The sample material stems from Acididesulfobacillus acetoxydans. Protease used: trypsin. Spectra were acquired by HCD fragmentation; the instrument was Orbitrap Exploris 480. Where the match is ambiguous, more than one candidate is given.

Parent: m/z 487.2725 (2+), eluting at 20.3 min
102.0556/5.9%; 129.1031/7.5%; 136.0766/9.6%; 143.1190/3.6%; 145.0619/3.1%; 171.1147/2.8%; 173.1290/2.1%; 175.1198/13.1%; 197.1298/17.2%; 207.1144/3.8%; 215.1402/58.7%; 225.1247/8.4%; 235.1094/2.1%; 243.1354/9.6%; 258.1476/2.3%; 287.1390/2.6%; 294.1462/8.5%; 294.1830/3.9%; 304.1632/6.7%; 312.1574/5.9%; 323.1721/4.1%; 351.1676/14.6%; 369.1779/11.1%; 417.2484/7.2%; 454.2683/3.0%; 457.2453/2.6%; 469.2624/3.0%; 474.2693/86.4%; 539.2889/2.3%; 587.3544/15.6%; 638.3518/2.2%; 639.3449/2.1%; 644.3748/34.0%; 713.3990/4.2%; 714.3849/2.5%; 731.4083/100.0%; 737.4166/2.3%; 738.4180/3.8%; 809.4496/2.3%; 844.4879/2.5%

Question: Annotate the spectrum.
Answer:
mz,ion
175.1198,y1
304.1632,y2
417.2484,y3
474.2693,y4
587.3544,y5
294.1830,y5(2+)
644.3748,y6
731.4083,y7
844.4879,y8
243.1354,b2
287.1390,y2-17
457.2453,y4-17
713.3990,y7-18
714.3849,y7-17
225.1247,b2-18
312.1574,b3-18
369.1779,b4-18
539.2889,b6-18
102.0556,a1
215.1402,a2
143.1190,GL-28 internal
145.0619,SG internal
171.1147,GL internal
258.1476,LSG internal

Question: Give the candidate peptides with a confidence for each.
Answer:
#1 ELSGLGLER	firm, 99%

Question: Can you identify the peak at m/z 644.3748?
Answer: At m/z 644.3748: y6, corresponding to the last 6 residues (GLGLER), charge 1+.